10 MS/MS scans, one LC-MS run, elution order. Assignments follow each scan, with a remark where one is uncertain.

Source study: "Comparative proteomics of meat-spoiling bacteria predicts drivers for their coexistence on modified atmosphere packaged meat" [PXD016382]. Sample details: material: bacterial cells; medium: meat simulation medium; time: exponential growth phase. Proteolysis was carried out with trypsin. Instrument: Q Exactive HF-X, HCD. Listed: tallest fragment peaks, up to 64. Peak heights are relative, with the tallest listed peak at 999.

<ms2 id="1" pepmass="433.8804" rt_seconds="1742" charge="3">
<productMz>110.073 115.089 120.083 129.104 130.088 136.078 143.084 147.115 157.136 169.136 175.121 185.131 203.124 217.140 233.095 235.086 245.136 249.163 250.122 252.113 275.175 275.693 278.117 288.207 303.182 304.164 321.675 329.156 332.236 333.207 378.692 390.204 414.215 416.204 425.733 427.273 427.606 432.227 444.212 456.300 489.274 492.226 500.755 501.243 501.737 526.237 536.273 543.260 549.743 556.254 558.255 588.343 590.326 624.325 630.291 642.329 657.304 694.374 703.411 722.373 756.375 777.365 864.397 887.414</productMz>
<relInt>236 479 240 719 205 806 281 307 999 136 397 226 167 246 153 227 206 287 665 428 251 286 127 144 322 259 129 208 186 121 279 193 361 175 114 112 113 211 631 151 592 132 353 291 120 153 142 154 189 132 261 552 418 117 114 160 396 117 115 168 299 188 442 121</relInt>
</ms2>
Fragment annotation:
- y1 +R, 175.121
- y2 +Q, 303.182
- y3 +E, 432.227
- y5 +TD[Dehydrated], 630.291
- y6 +F, 777.365
- y7 +S, 864.397
- y9²⁺ +NH, 558.255
- b2 +AL, 185.131
- y3-H2O, 414.215
- y8-H2O²⁺, 492.226
- y9-NH3²⁺, 549.743
- a2, 157.136
- imm H, 110.073
- imm F, 120.083
Leading candidate: ALNHSFTD[Dehydrated]EQR
Probability: 45%
Runners-up: ALNHSFT[Dehydrated]DEQR [35%]; ALNHSFTDE[Dehydrated]QR [5%]

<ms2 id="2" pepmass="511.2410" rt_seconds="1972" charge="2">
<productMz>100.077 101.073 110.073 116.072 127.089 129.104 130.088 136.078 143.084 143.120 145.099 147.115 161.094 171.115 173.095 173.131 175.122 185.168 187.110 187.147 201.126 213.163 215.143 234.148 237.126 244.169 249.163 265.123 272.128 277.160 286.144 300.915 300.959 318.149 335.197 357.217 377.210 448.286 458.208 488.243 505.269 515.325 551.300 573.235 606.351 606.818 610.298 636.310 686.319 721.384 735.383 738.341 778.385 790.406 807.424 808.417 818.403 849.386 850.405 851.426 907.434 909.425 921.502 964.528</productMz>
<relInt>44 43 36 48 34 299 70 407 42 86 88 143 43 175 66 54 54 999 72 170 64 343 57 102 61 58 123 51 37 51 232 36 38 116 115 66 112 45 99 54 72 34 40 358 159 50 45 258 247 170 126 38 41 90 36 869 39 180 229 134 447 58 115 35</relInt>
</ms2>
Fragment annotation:
- y1 +R, 175.122
- y4 +EN[Ammonia-loss]G, 458.208
- y5 +D, 573.235
- y6 +L, 686.319
- y7 +Y, 849.386
- b2 +AT, 173.095
- b3-H2O, 318.149
- a2, 145.099
- imm Y, 136.078
Leading candidate: ATYLDEN[Ammonia-loss]GR
Probability: 70%
Runners-up: none of these [30%]

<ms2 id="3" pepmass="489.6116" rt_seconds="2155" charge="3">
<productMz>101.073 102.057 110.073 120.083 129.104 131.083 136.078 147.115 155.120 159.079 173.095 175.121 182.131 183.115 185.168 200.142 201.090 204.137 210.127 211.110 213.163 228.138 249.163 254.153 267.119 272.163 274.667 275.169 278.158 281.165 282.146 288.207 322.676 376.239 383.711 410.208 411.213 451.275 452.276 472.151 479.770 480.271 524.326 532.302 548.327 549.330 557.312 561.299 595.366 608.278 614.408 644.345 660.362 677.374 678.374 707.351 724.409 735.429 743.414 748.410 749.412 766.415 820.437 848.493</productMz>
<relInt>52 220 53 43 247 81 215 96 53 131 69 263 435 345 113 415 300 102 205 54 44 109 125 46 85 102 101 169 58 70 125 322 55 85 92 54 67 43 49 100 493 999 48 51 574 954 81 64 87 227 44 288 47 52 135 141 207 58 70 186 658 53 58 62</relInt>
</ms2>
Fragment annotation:
- y1 +R, 175.121
- y2 +L, 288.207
- y5 +ATD[Dehydrated], 557.312
- y6 +S, 644.345
- y6²⁺, 322.676
- y7 +V, 743.414
- b5, 524.326
- b6 +A, 595.366
- b7 +E, 724.409
- b5-NH3²⁺, 254.153
- imm Q, 101.073
- imm E, 102.057
Leading candidate: KPLQGAEVSATD[Dehydrated]LR
Probability: 20%
Runners-up: KPLQGAEVSAT[Dehydrated]DLR [15%]; none of these [65%]

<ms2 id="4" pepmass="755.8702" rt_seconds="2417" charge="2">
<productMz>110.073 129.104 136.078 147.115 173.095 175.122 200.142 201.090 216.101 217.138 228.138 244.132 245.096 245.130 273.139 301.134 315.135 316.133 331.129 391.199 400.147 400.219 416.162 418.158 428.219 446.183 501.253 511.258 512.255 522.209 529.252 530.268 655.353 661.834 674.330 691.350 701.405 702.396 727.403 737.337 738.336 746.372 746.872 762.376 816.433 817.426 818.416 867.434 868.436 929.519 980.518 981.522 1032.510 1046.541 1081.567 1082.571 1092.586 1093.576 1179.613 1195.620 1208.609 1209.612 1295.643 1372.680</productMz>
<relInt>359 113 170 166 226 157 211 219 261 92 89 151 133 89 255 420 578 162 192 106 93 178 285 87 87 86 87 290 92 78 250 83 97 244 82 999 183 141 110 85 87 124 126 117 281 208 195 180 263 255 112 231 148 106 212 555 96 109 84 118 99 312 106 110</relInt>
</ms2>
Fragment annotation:
- y1 +K, 147.115
- y7, 701.405
- y8 +D, 816.433
- y9 +L, 929.519
- y10 +Y, 1092.586
- y11 +S, 1179.613
- b2 +TN, 216.101
- b3 +D, 331.129
- y1-H2O, 129.104
- precursor-H2O²⁺, 746.372
- imm Y, 136.078
- precursor-H2O²⁺ iso1, 746.872
Leading candidate: TNDSYLDGVQNGVK isolated at M+1
Probability: 90%
Runners-up: none found

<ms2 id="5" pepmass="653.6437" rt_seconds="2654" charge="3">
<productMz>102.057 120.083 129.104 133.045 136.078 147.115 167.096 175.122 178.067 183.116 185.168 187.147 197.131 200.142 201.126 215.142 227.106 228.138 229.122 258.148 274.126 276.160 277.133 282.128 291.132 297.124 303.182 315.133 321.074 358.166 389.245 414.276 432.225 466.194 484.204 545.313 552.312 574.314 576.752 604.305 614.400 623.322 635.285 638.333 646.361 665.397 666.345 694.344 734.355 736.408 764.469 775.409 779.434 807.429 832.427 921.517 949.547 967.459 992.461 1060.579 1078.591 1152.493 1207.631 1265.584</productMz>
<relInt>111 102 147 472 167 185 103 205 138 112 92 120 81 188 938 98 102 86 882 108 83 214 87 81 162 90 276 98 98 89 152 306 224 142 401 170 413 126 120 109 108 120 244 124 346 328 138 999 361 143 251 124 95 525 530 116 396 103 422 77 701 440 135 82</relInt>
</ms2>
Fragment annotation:
- y1 +R, 175.122
- y2 +Q, 303.182
- y3 +E, 432.225
- y4 +L, 545.313
- y5 +T, 646.361
- y6 +E, 775.409
- y7 +G, 832.427
- y8 +C[Carbamidomethyl], 992.461
- y9 +C[Carbamidomethyl], 1152.493
- y9²⁺, 576.752
- y10 +I, 1265.584
- b4, 484.204
- b5²⁺ +P, 291.132
- b6 +I, 694.344
- b7 +I, 807.429
- b8 +C[Carbamidomethyl], 967.459
- b4-H2O, 466.194
- b5-H2O²⁺, 282.128
- a1, 167.096
- a6, 666.345
- a7, 779.434
- imm E, 102.057
- imm C(cam), 133.045
Leading candidate: [Carbamidomethyl]-HGMTPIIC[Carbamidomethyl]C[Carbamidomethyl]GETLEQR
Probability: 40%
Runners-up: H[Carbamidomethyl]GMTPIIC[Carbamidomethyl]C[Carbamidomethyl]GETLEQR [30%]; none of these [30%]

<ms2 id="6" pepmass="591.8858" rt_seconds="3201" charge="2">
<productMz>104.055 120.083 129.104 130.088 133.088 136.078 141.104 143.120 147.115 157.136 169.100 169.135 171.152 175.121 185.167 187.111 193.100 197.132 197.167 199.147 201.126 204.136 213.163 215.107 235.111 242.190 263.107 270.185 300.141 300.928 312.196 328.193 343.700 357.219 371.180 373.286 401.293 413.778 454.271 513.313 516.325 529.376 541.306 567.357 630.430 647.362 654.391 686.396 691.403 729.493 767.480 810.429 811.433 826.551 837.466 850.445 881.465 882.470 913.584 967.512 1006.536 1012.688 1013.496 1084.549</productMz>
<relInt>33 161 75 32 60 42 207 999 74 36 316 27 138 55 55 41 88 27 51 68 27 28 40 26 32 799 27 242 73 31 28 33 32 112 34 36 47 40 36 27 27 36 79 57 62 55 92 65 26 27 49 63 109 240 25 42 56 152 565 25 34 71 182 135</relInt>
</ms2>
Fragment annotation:
- y1 +K, 147.115
- y3 +LI, 373.286
- y5 +GV, 529.376
- y6 +T, 630.430
- y7 +V, 729.493
- y8 +P, 826.551
- y8²⁺, 413.778
- y9 +S, 913.584
- b2 +[Carbamidomethyl]-IV, 270.185
- b3 +S, 357.219
- b4 +P, 454.271
- b6 +VT, 654.391
- y1-H2O, 129.104
- y1-NH3, 130.088
- a1, 143.120
- a2, 242.190
- int VS-H2O, 169.100
- int PV-CO, 169.135
- int VL-CO, 185.167
- int VS, 187.111
- int PV, 197.132
- int VT, 201.126
- int VL, 213.163
- int PVTGVL, 567.357
Leading candidate: [Carbamidomethyl]-IVSPVTGVLIK
Probability: 70%
Runners-up: none of these [30%]

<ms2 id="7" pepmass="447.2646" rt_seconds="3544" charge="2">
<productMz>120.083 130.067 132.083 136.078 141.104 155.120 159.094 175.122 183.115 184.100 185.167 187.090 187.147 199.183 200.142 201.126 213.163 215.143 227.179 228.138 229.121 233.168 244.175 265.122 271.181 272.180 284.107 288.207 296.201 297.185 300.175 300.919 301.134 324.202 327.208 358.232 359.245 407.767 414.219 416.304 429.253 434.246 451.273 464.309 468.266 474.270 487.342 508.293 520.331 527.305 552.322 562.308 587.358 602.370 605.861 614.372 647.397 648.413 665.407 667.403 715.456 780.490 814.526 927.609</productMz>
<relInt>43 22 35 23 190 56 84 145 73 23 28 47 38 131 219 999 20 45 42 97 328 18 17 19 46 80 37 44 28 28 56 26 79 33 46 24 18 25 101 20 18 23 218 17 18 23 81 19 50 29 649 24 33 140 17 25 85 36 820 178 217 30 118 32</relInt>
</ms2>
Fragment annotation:
- y1 +R, 175.122
- y2 +L, 288.207
- y3 +Y, 451.273
- y4 +T, 552.322
- y5 +L, 665.407
- b2 +N[Deamidated]L, 229.121
- y2-NH3, 271.181
- y3-NH3, 434.246
- y5-H2O, 647.397
- y5-H2O²⁺, 324.202
- a2, 201.126
- int LT-CO, 187.147
- int LL-CO, 199.183
- int LT, 215.143
- int LL, 227.179
- int TY, 265.122
- imm Y, 136.078
Leading candidate: N[Deamidated]LLTYLR
Probability: 98%
Runners-up: none found

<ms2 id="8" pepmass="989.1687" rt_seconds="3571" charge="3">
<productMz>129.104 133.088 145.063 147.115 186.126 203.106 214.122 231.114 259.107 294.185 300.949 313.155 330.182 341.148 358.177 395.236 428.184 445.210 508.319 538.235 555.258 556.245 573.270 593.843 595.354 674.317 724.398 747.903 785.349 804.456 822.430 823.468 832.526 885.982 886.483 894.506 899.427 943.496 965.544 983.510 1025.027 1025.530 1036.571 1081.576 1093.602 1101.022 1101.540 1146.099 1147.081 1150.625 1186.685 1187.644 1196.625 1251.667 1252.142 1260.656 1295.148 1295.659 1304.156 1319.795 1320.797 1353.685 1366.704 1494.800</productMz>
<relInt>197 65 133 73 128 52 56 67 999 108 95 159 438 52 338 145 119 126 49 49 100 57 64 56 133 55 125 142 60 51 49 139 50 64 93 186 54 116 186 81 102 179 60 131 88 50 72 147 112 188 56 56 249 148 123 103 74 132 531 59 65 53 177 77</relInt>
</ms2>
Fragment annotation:
- y1 +K, 147.115
- y2 +F, 294.185
- y3 +T, 395.236
- y4 +L, 508.319
- y5 +S, 595.354
- y6 +E, 724.398
- y7 +V, 823.468
- y8 +A, 894.506
- y9 +A, 965.544
- y11 +GA, 1093.602
- y12 +G, 1150.625
- y13 +T, 1251.667
- y14 +D, 1366.704
- y15 +K, 1494.800
- y15²⁺, 747.903
- y17²⁺ +YL, 885.982
- y18²⁺ +D, 943.496
- y19²⁺ +Y, 1025.027
- y20²⁺ +L, 1081.576
- y21²⁺ +E, 1146.099
- y22²⁺ +T, 1196.625
- y23²⁺ +Q, 1260.656
- y24²⁺ +S, 1304.156
- y25²⁺ +V, 1353.685
- b2 +SG, 145.063
- b3 +N, 259.107
- b4 +V, 358.177
- b5 +S, 445.210
- b6 +Q, 573.270
- b7 +T, 674.317
- y1-H2O, 129.104
- y23-NH3²⁺, 1252.142
- y24-H2O²⁺, 1295.148
- y24-NH3²⁺, 1295.659
- b4-NH3, 341.148
- b5-NH3, 428.184
- b6-H2O, 555.258
- b6-NH3, 556.245
- b8-H2O, 785.349
- b9-NH3, 899.427
- a3, 231.114
- a4, 330.182
- int NV-CO, 186.126
- int NV, 214.122
- y17²⁺ iso1, 886.483
- y19²⁺ iso1, 1025.530
Leading candidate: SGNVSQTELYDYLKDTGGAAAVESLTFK isolated at M+1
Probability: 99%
Runners-up: none found

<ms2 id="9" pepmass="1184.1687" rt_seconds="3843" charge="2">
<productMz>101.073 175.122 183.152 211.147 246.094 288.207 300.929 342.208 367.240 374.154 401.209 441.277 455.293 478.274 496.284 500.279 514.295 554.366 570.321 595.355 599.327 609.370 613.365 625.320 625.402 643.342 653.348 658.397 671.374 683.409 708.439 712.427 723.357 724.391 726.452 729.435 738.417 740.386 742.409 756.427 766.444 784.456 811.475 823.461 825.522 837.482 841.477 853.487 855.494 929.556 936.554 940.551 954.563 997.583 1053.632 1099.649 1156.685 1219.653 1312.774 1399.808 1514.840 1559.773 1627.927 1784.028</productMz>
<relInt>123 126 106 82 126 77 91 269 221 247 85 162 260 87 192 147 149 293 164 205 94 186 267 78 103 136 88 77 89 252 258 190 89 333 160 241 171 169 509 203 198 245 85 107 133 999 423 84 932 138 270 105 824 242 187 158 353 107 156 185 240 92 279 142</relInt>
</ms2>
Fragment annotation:
- y1 +R, 175.122
- y2 +L, 288.207
- y5 +QEI, 658.397
- y6 +A, 729.435
- y8 +TV, 929.556
- y11 +GGL, 1156.685
- y13 +GV, 1312.774
- y14 +S, 1399.808
- y15 +D, 1514.840
- y16 +I, 1627.927
- y18 +GV, 1784.028
- y20²⁺ +PI, 997.583
- b2 +MN, 246.094
- b3 +Q, 374.154
- b7, 740.386
- y7-NH3, 811.475
- y17-NH3²⁺, 855.494
- b7-NH3, 723.357
- int PIGV, 367.240
- int PIGVID, 595.355
- imm Q, 101.073
Leading candidate: MNQPIGVIDSGVGGLTVAQEILR
Probability: 90%
Runners-up: none found

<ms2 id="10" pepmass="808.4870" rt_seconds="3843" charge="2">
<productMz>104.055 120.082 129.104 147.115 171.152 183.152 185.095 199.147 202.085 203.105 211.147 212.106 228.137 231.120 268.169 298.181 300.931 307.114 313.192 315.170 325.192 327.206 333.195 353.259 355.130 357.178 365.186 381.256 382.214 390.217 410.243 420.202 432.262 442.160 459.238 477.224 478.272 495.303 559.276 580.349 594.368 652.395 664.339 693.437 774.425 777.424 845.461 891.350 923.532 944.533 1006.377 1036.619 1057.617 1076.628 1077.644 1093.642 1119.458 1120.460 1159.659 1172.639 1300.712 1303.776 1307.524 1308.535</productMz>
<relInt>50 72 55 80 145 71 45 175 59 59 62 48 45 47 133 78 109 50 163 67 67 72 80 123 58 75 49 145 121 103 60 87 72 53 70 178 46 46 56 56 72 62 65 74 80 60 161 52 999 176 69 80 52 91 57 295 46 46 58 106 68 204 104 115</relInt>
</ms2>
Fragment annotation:
- y1 +K, 147.115
- y9, 923.532
- y10 +I, 1036.619
- y11 +G, 1093.642
- y13 +PL, 1303.776
- y13²⁺, 652.395
- b2 +VV, 199.147
- b3 +N, 313.192
- b4 +P, 410.243
- b6 +LG, 580.349
- b7 +I, 693.437
- b11, 1057.617
- y1-H2O, 129.104
- a2, 171.152
- int GLG, 228.137
- int PLG, 268.169
- int NPL, 325.192
- int PID[Dehydrated]G, 365.186
- int PLGI, 381.256
- int NPLG, 382.214
- int PID[Dehydrated]GL, 478.272
Leading candidate: VVNPLGIPID[Dehydrated]GLGEIK
Probability: 65%
Runners-up: VVNPLGIPIDGLGE[Dehydrated]IK [20%]; none of these [15%]